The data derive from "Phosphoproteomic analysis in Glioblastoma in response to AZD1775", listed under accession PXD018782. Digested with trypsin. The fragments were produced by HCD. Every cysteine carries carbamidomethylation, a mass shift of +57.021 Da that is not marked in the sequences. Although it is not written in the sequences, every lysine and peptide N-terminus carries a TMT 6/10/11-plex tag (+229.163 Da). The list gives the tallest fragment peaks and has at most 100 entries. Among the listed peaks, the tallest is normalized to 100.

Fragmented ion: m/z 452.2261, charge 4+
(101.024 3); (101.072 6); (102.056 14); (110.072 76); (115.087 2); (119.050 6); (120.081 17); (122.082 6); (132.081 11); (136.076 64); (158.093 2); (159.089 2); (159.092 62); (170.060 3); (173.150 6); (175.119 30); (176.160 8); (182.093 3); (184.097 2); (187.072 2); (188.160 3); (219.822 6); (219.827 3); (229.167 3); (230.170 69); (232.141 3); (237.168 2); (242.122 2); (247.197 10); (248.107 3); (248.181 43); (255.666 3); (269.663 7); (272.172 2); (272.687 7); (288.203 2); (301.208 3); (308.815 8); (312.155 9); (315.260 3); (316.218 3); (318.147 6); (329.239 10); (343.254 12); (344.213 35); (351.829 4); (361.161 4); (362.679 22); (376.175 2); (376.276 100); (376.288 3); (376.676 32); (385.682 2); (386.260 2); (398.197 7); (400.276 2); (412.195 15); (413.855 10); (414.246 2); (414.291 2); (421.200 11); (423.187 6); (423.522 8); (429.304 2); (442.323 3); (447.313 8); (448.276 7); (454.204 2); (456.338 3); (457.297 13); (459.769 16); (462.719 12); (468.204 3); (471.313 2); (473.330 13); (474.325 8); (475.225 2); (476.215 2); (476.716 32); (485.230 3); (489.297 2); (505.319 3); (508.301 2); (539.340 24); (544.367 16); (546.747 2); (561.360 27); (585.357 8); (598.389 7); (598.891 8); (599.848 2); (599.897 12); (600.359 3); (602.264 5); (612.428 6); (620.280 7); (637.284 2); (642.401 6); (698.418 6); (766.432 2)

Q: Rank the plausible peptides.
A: NLQS(ph)AEEWYK
Estimated probability: 90%
Alternative assignments: none

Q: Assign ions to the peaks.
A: Q immonium at 101.07; E immonium at 102.06; Y immonium at 136.08; W immonium at 159.09; tag ion at 230.17; a1 at 316.22; b1 at 344.21; y1 at 376.28; a2 at 429.30; b2 at 457.30; y2 at 539.34; b3 at 585.36; y7-H2O^2 at 602.26

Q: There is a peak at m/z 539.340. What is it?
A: m/z 539.340 corresponds to y2, i.e. the last 2 residues (YK), charge 1+.

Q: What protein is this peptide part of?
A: Alpha-internexin (INA, Q16352), residues 279 to 288.

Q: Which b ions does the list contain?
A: b1, b2 and b3.